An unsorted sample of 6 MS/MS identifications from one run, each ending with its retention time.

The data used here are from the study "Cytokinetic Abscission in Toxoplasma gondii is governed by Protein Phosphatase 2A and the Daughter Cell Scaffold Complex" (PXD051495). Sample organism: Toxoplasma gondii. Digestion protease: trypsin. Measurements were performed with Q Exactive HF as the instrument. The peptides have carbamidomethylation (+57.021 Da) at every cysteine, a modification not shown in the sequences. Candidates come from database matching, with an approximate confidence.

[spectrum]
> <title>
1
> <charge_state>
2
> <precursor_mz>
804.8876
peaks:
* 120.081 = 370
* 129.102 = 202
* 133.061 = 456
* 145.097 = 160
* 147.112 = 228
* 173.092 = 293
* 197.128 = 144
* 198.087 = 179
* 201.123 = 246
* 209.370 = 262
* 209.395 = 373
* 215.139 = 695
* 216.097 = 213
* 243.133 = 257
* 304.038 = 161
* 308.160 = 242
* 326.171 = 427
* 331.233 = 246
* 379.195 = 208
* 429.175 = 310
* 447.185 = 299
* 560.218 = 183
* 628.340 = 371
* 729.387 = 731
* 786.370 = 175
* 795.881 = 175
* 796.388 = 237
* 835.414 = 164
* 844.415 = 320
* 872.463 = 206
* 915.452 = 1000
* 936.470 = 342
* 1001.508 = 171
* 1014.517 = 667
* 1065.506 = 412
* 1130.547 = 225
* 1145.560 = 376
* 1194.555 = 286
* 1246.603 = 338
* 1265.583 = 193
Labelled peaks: 147.112 (y1 +K) | 331.233 (y3 +AL) | 835.414 (y7) | 936.470 (y8 +T) | 1065.506 (y9 +E) | 1194.555 (y10 +E) | 1265.583 (y11 +A) | 243.133 (b2 +EL) | 129.102 (y1-H2O) | 872.463 (y8-CH4SO) | 1001.508 (y9-CH4SO) | 1130.547 (y10-CH4SO) | 326.171 (b3-H2O) | 215.139 (a2) | 795.881 (p-H2O 2+) | 796.388 (p-H2O 2+ 13C)
Ranked matches: {"ELTAEETDM(ox)LEALK": "99%"}
Probably co-isolated: QSFTMVADTPENLR/2 at m/z 804.89, with 216.097 (b2) | 628.340 (y5) | 729.387 (y6) | 844.415 (y7) | 915.452 (y8) | 1014.517 (y9) | 1145.560 (y10) | 1246.603 (y11)
Retention time: 53.8 min

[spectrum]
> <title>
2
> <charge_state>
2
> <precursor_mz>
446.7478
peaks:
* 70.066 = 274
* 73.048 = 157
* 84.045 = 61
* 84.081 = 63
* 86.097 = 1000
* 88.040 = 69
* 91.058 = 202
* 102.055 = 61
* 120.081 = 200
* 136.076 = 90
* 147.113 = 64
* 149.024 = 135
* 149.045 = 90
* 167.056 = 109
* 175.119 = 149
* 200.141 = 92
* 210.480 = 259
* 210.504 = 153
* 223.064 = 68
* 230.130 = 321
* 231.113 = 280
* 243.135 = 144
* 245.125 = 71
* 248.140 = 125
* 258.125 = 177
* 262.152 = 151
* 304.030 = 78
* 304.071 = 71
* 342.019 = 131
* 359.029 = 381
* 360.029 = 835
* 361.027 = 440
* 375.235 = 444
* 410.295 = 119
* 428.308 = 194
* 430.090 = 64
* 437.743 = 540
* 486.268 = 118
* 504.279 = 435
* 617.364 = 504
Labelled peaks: 175.119 (y1 +R) | 262.152 (y2 +S) | 375.235 (y3 +L) | 504.279 (y4 +E) | 617.364 (y5 +L) | 245.125 (y2-NH3) | 486.268 (y4-H2O) | 258.125 (b2-H2O) | 248.140 (a2) | 437.743 (p-H2O 2+) | 243.135 (int LE) | 84.045 (imm E-H2O) | 86.097 (imm L/I) | 102.055 (imm E) | 120.081 (imm F)
Ranked matches: {"QFLELSR": "99%"}
Retention time: 43.1 min

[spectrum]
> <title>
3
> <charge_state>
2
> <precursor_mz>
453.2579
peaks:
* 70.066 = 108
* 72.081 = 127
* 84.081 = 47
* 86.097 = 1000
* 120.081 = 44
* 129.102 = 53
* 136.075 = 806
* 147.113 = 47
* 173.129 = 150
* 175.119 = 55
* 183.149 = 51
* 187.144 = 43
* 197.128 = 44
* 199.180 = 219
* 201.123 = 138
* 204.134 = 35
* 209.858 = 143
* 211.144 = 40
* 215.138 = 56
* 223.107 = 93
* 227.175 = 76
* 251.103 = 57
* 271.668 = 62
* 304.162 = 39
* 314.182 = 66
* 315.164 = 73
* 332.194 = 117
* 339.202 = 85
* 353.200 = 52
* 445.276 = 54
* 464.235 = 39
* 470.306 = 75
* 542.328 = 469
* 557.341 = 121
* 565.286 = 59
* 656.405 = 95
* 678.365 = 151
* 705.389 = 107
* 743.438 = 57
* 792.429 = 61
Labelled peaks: 147.113 (y1 +K) | 204.134 (y2 +G) | 332.194 (y3 +Q) | 445.276 (y4 +I) | 542.328 (y5 +P) | 271.668 (y5 2+) | 705.389 (y6 +Y) | 353.200 (y6 2+) | 792.429 (y7 +S) | 201.123 (b2 +LS) | 129.102 (y1-H2O) | 314.182 (y3-H2O) | 315.164 (y3-NH3) | 173.129 (a2) | 183.149 (int PI-CO) | 211.144 (int PI) | 339.202 (int PIQ) | 70.066 (imm P) | 84.081 (imm K-NH3) | 86.097 (imm L/I) | 136.075 (imm Y)
Ranked matches: {"LSYPIQGK": "99%"}
Probably co-isolated: YSVSPVVR/2 at m/z 453.76, with 175.119 (y1) | 251.103 (b2) | 470.306 (y4) | 557.341 (y5) | 656.405 (y6) | 743.438 (y7)
Retention time: 25.7 min

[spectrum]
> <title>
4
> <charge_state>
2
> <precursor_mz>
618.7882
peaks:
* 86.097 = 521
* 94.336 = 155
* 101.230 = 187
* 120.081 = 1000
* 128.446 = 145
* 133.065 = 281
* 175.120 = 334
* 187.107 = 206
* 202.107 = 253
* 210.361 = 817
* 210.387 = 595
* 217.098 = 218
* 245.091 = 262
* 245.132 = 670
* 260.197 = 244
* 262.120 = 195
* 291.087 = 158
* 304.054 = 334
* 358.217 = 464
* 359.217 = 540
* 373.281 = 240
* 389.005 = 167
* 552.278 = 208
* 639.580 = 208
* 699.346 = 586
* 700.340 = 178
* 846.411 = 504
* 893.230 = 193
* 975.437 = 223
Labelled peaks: 175.120 (y1 +R) | 552.278 (y4 +ETF) | 699.346 (y5 +F) | 846.411 (y6 +F) | 262.120 (b2 +FN) | 245.091 (b2-NH3) | 120.081 (imm F)
Ranked matches: {"FNEFFETFR": "99%"}
Retention time: 72.8 min

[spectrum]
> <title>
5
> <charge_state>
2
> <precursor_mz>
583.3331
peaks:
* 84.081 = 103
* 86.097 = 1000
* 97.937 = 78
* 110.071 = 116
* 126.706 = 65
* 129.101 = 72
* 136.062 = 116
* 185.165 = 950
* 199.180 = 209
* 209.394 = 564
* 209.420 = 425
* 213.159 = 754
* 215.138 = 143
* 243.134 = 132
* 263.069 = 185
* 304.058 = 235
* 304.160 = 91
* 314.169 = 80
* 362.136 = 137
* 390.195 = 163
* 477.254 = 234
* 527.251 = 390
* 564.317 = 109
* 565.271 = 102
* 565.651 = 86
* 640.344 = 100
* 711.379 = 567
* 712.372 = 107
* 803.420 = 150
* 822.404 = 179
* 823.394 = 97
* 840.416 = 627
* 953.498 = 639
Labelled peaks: 390.195 (y3 +NEK) | 527.251 (y4 +H) | 640.344 (y5 +I) | 711.379 (y6 +A) | 840.416 (y7 +E) | 953.498 (y8 +I) | 477.254 (y8 2+) | 213.159 (b2 +VL) | 129.101 (y1-H2O) | 822.404 (y7-H2O) | 823.394 (y7-NH3) | 185.165 (a2) | 215.138 (int IE-CO) | 243.134 (int IE) | 314.169 (int IEA) | 84.081 (imm K-NH3) | 86.097 (imm L/I) | 110.071 (imm H)
Ranked matches: {"VLIEAIHNEK": "99%"}
Retention time: 23.6 min

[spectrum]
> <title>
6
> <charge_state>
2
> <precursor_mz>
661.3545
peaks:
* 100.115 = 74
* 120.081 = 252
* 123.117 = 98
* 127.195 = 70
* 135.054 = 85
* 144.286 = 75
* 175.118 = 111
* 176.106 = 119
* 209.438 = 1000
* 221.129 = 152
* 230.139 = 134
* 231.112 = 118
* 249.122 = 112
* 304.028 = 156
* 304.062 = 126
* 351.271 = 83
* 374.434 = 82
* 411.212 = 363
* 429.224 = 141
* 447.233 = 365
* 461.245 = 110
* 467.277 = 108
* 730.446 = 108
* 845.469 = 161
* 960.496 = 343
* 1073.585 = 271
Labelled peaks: 175.118 (y1 +R) | 730.446 (y6) | 845.469 (y7 +D) | 960.496 (y8 +D) | 1073.585 (y9 +L) | 249.122 (b2 +FT) | 231.112 (b2-H2O) | 221.129 (a2) | 120.081 (imm F)
Ranked matches: {"FTLDDLETVLR": "99%"}
Retention time: 95.4 min